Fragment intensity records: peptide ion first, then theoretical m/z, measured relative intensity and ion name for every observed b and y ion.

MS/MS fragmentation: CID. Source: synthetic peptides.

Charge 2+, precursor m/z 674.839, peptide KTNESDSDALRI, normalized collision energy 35
230.150 = 2.4 [b2+]
288.203 = 6.5 [y2+]
338.151 = 0.2 [b6++]
344.193 = 1.3 [b3+]
395.209 = 0.5 [y7++]
401.287 = 4.5 [y3+]
439.180 = 1.3 [b8++]
472.324 = 100.0 [y4+]
473.235 = 23.6 [b4+]
503.246 = 0.2 [y9++]
531.241 = 0.4 [b10++]
560.267 = 4.2 [b5+]
587.351 = 9.8 [y5+]
609.291 = 51.9 [b11++]
610.791 = 4.2 [y11++]
675.294 = 0.1 [b6+]
762.326 = 2.2 [b7+]
789.410 = 22.3 [y7+]
876.442 = 61.8 [y8+]
877.353 = 72.8 [b8+]
948.391 = 4.6 [b9+]
1005.485 = 17.3 [y9+]
1061.475 = 6.7 [b10+]
1119.528 = 45.3 [y10+]
1220.575 = 67.5 [y11+]

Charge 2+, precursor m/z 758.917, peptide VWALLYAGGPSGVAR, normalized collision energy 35
246.156 = 4.2 [y2+]
286.155 = 4.2 [b2+]
345.224 = 1.6 [y3+]
357.192 = 8.4 [b3+]
386.209 = 0.1 [y9++]
402.246 = 7.8 [y4+]
467.741 = 0.4 [y10++]
470.276 = 11.8 [b4+]
489.278 = 1.1 [y5+]
583.360 = 26.7 [b5+]
586.331 = 40.2 [y6+]
643.352 = 55.7 [y7+]
700.374 = 100.0 [y8+]
709.383 = 1.1 [y14++]
746.424 = 23.8 [b6+]
771.411 = 51.0 [y9+]
817.461 = 51.7 [b7+]
874.482 = 36.7 [b8+]
931.504 = 27.2 [b9+]
934.474 = 69.0 [y10+]
1028.556 = 0.7 [b10+]
1047.558 = 21.1 [y11+]
1115.588 = 7.4 [b11+]
1160.642 = 7.3 [y12+]
1172.610 = 2.2 [b12+]
1231.679 = 7.7 [y13+]
1271.678 = 10.5 [b13+]
1342.715 = 4.6 [b14+]
1417.759 = 0.1 [y14+]

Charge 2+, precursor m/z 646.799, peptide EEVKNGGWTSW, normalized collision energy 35
205.097 = 65.3 [y1+]
259.092 = 15.1 [b2+]
292.129 = 100.0 [y2+]
329.164 = 3.7 [b6++]
358.161 = 14.0 [b3+]
393.177 = 84.5 [y3+]
450.714 = 3.1 [b8++]
468.222 = 24.0 [y8++]
486.256 = 5.2 [b4+]
501.238 = 5.5 [b9++]
517.756 = 50.1 [y9++]
544.754 = 26.1 [b10++]
579.256 = 24.5 [y4+]
582.278 = 23.3 [y10++]
600.299 = 24.3 [b5+]
636.278 = 9.0 [y5+]
657.320 = 3.8 [b6+]
693.299 = 19.7 [y6+]
714.342 = 11.4 [b7+]
807.342 = 48.7 [y7+]
900.421 = 44.6 [b8+]
935.437 = 79.1 [y8+]
1001.469 = 44.3 [b9+]
1034.505 = 30.9 [y9+]
1088.501 = 47.5 [b10+]
1163.548 = 0.8 [y10+]

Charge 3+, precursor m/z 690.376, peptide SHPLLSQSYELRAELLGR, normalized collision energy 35
218.121 = 0.1 [b4++]
225.098 = 6.7 [b2+]
232.140 = 0.1 [y2+]
294.179 = 0.1 [y5++]
318.179 = 0.1 [b6++]
322.151 = 0.3 [b3+]
345.224 = 0.1 [y3+]
382.208 = 0.2 [b7++]
435.235 = 0.5 [b4+]
458.309 = 0.4 [y4+]
464.290 = 1.3 [y8++]
507.256 = 0.1 [b9++]
528.812 = 0.4 [y9++]
548.319 = 1.2 [b5+]
587.351 = 0.3 [y5+]
610.343 = 0.6 [y10++]
628.320 = 0.3 [b11++]
635.351 = 0.3 [b6+]
653.859 = 0.7 [y11++]
658.388 = 0.6 [y6+]
706.370 = 0.2 [b12++]
717.889 = 1.0 [y12++]
741.889 = 0.1 [b13++]
761.405 = 3.8 [y13++]
763.410 = 0.5 [b7+]
806.410 = 0.5 [b14++]
814.489 = 0.3 [y7+]
817.947 = 4.3 [y14++]
850.442 = 0.2 [b8+]
874.489 = 1.9 [y15++]
919.494 = 0.2 [b16++]
923.015 = 100.0 [y16++]
927.573 = 0.2 [y8+]
948.005 = 0.8 [b17++]
991.545 = 0.1 [y17++]
1013.505 = 0.1 [b9+]
1056.616 = 0.2 [y9+]
1142.548 = 0.4 [b10+]
1219.679 = 0.1 [y10+]
1306.711 = 0.1 [y11+]

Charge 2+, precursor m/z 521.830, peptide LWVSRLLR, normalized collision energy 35
175.119 = 43.2 [y1+]
279.198 = 4.3 [y4++]
288.203 = 12.1 [y2+]
300.171 = 65.3 [b2+]
322.714 = 10.1 [y5++]
372.248 = 17.2 [y6++]
378.232 = 3.5 [b6++]
399.239 = 9.4 [b3+]
401.287 = 21.9 [y3+]
465.288 = 44.3 [y7++]
486.271 = 25.2 [b4+]
557.388 = 5.4 [y4+]
642.372 = 17.2 [b5+]
644.420 = 22.1 [y5+]
743.489 = 19.6 [y6+]
755.456 = 20.8 [b6+]
868.540 = 100.0 [b7+]
929.568 = 1.3 [y7+]

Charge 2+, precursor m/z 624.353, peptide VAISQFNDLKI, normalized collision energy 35
260.197 = 31.2 [y2+]
284.197 = 11.8 [b3+]
371.229 = 5.9 [b4+]
373.281 = 16.8 [y3+]
375.213 = 0.4 [y6++]
439.243 = 2.6 [y7++]
482.759 = 2.8 [y8++]
488.308 = 12.6 [y4+]
499.287 = 15.7 [b5+]
539.301 = 72.1 [y9++]
558.806 = 31.7 [b10++]
574.819 = 5.7 [y10++]
602.351 = 22.0 [y5+]
646.356 = 9.6 [b6+]
749.419 = 43.6 [y6+]
760.399 = 7.8 [b7+]
875.426 = 26.2 [b8+]
877.478 = 23.1 [y7+]
964.510 = 87.8 [y8+]
988.510 = 100.0 [b9+]
1077.594 = 31.9 [y9+]
1116.605 = 9.2 [b10+]
1148.631 = 4.3 [y10+]

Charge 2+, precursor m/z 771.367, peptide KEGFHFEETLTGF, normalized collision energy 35
223.108 = 0.9 [y2+]
258.145 = 1.3 [b2+]
315.166 = 0.5 [b3+]
324.155 = 9.9 [y3+]
437.239 = 2.6 [y4+]
438.206 = 0.8 [b7++]
462.235 = 3.6 [b4+]
502.727 = 1.8 [b8++]
538.287 = 3.1 [y5+]
553.251 = 7.5 [b9++]
599.294 = 14.6 [b5+]
609.793 = 26.0 [b10++]
614.288 = 1.9 [y10++]
642.798 = 3.5 [y11++]
660.317 = 100.0 [b11++]
667.330 = 5.5 [y6+]
688.828 = 58.3 [b12++]
707.320 = 1.2 [y12++]
746.362 = 13.4 [b6+]
796.372 = 3.0 [y7+]
875.405 = 10.8 [b7+]
943.441 = 6.5 [y8+]
1004.447 = 13.9 [b8+]
1080.500 = 6.6 [y9+]
1105.495 = 10.7 [b9+]
1218.579 = 37.1 [b10+]
1227.568 = 0.7 [y10+]
1284.589 = 2.6 [y11+]
1319.627 = 3.2 [b11+]
1376.648 = 1.1 [b12+]
1413.632 = 2.2 [y12+]

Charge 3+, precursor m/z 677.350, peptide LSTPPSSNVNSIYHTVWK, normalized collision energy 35
201.123 = 0.5 [b2+]
267.158 = 0.2 [y4++]
302.171 = 1.3 [b3+]
333.192 = 0.1 [y2+]
417.219 = 0.5 [y6++]
432.261 = 0.1 [y3+]
517.277 = 0.6 [y8++]
574.298 = 0.5 [y9++]
623.833 = 1.2 [y10++]
670.341 = 0.5 [b7+]
670.367 = 0.5 [y5+]
680.854 = 0.1 [y11++]
724.370 = 0.8 [y12++]
749.370 = 0.3 [b14++]
767.886 = 3.1 [y13++]
784.384 = 0.3 [b8+]
816.412 = 25.3 [y14++]
833.430 = 1.4 [y6+]
849.428 = 0.2 [b16++]
864.939 = 100.0 [y15++]
883.452 = 0.3 [b9+]
915.463 = 36.0 [y16++]
942.468 = 0.8 [b17++]
946.515 = 0.2 [y7+]
997.495 = 0.3 [b10+]
1033.547 = 0.2 [y8+]
1197.611 = 0.2 [b12+]

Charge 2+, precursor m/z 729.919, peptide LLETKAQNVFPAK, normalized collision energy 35
218.150 = 2.4 [y2+]
227.175 = 6.5 [b2+]
315.203 = 59.3 [y3+]
338.195 = 1.3 [y6++]
356.218 = 5.3 [b3+]
402.224 = 0.5 [y7++]
449.753 = 0.6 [b8++]
457.266 = 10.4 [b4+]
462.271 = 40.4 [y4+]
499.287 = 1.3 [b9++]
501.790 = 7.4 [y9++]
552.314 = 46.1 [y10++]
561.340 = 6.6 [y5+]
585.361 = 8.0 [b5+]
616.835 = 33.4 [y11++]
621.348 = 2.1 [b11++]
656.398 = 15.5 [b6+]
673.377 = 20.5 [y12++]
675.382 = 18.3 [y6+]
784.456 = 9.1 [b7+]
803.441 = 25.2 [y7+]
874.478 = 100.0 [y8+]
898.499 = 5.5 [b8+]
997.568 = 29.7 [b9+]
1002.573 = 26.6 [y9+]
1103.621 = 26.7 [y10+]
1144.636 = 69.0 [b10+]
1232.663 = 17.4 [y11+]
1241.689 = 0.8 [b11+]
1312.726 = 7.7 [b12+]
1345.747 = 0.1 [y12+]

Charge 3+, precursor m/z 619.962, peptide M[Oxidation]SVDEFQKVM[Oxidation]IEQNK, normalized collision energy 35
195.111 = 0.5 [y3++]
235.075 = 11.0 [b2+]
261.156 = 3.8 [y2+]
316.174 = 6.0 [y5++]
334.143 = 16.8 [b3+]
389.214 = 7.9 [y3+]
439.226 = 3.1 [y7++]
449.170 = 4.6 [b4+]
491.221 = 3.8 [b8++]
503.273 = 16.3 [y8++]
518.257 = 12.1 [y4+]
540.755 = 5.8 [b9++]
567.303 = 8.7 [y9++]
578.213 = 6.4 [b5+]
631.341 = 14.0 [y5+]
640.837 = 29.0 [y10++]
670.815 = 1.4 [b11++]
705.358 = 19.2 [y11++]
725.281 = 1.6 [b6+]
735.336 = 4.7 [b12++]
762.872 = 100.0 [y12++]
778.376 = 22.6 [y6+]
799.365 = 5.6 [b13++]
812.406 = 52.1 [y13++]
853.340 = 5.5 [b7+]
855.922 = 8.7 [y14++]
856.387 = 16.5 [b14++]
877.445 = 7.4 [y7+]
981.435 = 2.9 [b8+]
1005.540 = 1.0 [y8+]
1080.503 = 3.1 [b9+]
1227.538 = 0.6 [b10+]
1340.622 = 0.1 [b11+]
1469.665 = 0.7 [b12+]

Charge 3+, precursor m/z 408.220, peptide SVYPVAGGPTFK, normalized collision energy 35
147.113 = 13.3 [y1+]
187.108 = 51.4 [b2+]
198.118 = 1.0 [y3++]
246.644 = 9.5 [y4++]
275.155 = 5.7 [y5++]
294.181 = 2.2 [y2+]
303.666 = 20.5 [y6++]
339.184 = 17.0 [y7++]
350.171 = 13.9 [b3+]
388.719 = 5.5 [y8++]
395.229 = 1.5 [y3+]
437.245 = 12.1 [y9++]
447.224 = 22.0 [b4+]
492.282 = 14.2 [y4+]
518.777 = 100.0 [y10++]
546.292 = 83.1 [b5+]
549.303 = 11.4 [y5+]
568.311 = 4.6 [y11++]
606.325 = 36.5 [y6+]
617.329 = 45.6 [b6+]
674.351 = 14.5 [b7+]
677.362 = 17.0 [y7+]
731.372 = 5.8 [b8+]
776.430 = 0.5 [y8+]
873.483 = 0.5 [y9+]

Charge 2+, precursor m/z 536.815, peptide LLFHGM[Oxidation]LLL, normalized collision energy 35
227.175 = 5.1 [b2+]
245.186 = 9.9 [y2+]
256.155 = 0.1 [b4++]
350.197 = 0.7 [y6++]
358.183 = 2.7 [b6++]
358.270 = 2.7 [y3+]
374.244 = 1.1 [b3+]
414.725 = 24.7 [b7++]
471.267 = 100.0 [b8++]
480.273 = 5.1 [y8++]
505.305 = 14.4 [y4+]
511.303 = 2.8 [b4+]
562.327 = 0.9 [y5+]
568.324 = 0.4 [b5+]
699.386 = 1.4 [y6+]
715.360 = 6.2 [b6+]
828.444 = 37.6 [b7+]
846.454 = 7.7 [y7+]
941.528 = 24.3 [b8+]
959.538 = 0.8 [y8+]

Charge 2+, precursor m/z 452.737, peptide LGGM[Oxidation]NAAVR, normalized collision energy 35
171.113 = 16.4 [b2+]
175.119 = 27.6 [y1+]
228.134 = 14.8 [b3+]
274.187 = 41.4 [y2+]
345.224 = 100.0 [y3+]
375.170 = 37.3 [b4+]
416.262 = 56.2 [y4+]
489.213 = 4.0 [b5+]
530.305 = 57.9 [y5+]
560.250 = 6.7 [b6+]
631.287 = 5.0 [b7+]
677.340 = 9.3 [y6+]
730.355 = 6.8 [b8+]
734.361 = 28.4 [y7+]
791.383 = 54.9 [y8+]